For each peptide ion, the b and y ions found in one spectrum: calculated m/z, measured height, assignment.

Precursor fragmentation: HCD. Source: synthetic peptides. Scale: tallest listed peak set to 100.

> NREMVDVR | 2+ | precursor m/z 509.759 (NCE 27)
175.12 : 4 <y1>; 274.19 : 100 <y2>;
745.33 : 91 <b6>; 748.37 : 2 <y6>;
844.40 : 2 <b7>

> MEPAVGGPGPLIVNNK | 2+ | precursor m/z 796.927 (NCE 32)
147.11 : 7 <y1>; 261.09 : 34 <b2>;
261.16 : 13 <y2>; 358.14 : 6 <b3>;
375.20 : 27 <y3>; 429.18 : 23 <b4>;
474.27 : 42 <y4>; 476.28 : 10 <y9++>;
504.80 : 5 <y10++>; 528.25 : 12 <b5>;
533.31 : 3 <y11++>; 582.84 : 10 <y12++>;
585.27 : 4 <b6>; 587.35 : 14 <y5>;
618.36 : 2 <y13++>; 642.29 : 5 <b7>;
666.89 : 97 <y14++>; 854.51 : 8 <y8>;
951.56 : 52 <y9>; 1006.50 : 2 <b11>;
1008.58 : 30 <y10>; 1065.61 : 100 <y11>;
1164.67 : 27 <y12>; 1218.66 : 2 <b13>;
1235.71 : 8 <y13>; 1332.76 : 14 <y14>

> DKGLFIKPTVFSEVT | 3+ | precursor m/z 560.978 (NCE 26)
120.07 : 65 <y1>; 219.13 : 14 <y2>;
244.13 : 4 <b2>; 414.23 : 10 <b4>;
500.79 : 1 <b9++>; 550.33 : 6 <b10++>;
560.82 : 3 <y10++>; 561.30 : 18 <b5>;
623.86 : 10 <b11++>; 667.38 : 9 <b12++>;
674.39 : 47 <b6>; 731.90 : 100 <b13++>;
781.43 : 31 <b14++>; 802.48 : 3 <b7>;
899.53 : 2 <b8>; 1000.58 : 1 <b9>;
1099.65 : 2 <b10>